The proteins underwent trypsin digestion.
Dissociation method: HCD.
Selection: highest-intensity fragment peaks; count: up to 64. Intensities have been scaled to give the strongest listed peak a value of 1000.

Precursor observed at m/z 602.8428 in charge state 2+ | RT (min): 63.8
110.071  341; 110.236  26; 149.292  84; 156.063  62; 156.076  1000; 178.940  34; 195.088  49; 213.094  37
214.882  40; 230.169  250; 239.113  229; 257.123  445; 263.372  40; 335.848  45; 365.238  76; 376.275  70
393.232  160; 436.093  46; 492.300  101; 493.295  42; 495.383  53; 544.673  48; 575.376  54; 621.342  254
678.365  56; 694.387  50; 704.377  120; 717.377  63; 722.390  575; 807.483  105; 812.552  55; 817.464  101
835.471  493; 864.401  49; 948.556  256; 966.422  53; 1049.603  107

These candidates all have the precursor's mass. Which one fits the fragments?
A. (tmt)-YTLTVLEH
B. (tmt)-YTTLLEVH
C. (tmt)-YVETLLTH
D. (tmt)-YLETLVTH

It is C, (tmt)-YVETLLTH.

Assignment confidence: very strong, 99%
Peak annotations:
mz,ion
110.071,immonium H
156.076,y1
230.169,whole tag
239.113,y2-H2O
257.123,y2
365.238,a1
393.232,b1
492.300,b2
621.342,b3
704.377,b4-H2O
722.390,b4
807.483,a5
817.464,b5-H2O
835.471,b5
948.556,b6
1049.603,b7